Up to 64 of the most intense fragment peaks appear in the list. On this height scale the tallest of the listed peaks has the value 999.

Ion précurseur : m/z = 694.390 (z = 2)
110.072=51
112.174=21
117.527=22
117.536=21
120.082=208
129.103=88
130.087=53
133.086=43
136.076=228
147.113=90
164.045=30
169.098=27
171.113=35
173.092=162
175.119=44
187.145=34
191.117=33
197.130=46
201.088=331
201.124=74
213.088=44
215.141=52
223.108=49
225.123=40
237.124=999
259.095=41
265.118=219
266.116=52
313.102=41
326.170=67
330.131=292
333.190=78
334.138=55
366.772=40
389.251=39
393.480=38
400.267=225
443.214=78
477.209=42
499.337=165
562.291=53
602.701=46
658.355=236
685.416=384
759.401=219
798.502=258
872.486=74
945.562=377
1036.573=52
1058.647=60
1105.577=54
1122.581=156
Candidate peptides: {"AEELFLWVPRK": "99%"}
Monoisotopic mass: 1386.7660 Da; Bonds covered: 8 of 10; Source protein: Actin-histidine N-methyltransferase (SETD3, Q86TU7); Observed mass: 1386.765 Da
Fragment assignments: 147.11 [y1], 400.27 [y3], 499.34 [y4], 685.42 [y5], 798.50 [y6], 945.56 [y7], 1058.65 [y8], 201.09 [b2], 330.13 [b3], 443.21 [b4], 129.10 [y1-18], 130.09 [y1-17], 173.09 [a2], 197.13 [VP internal], 259.10 [EE internal], 120.08 [F immonium]

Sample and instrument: The origin of the sample is Homo sapiens. Digestion was done with trypsin. Fragmented using HCD.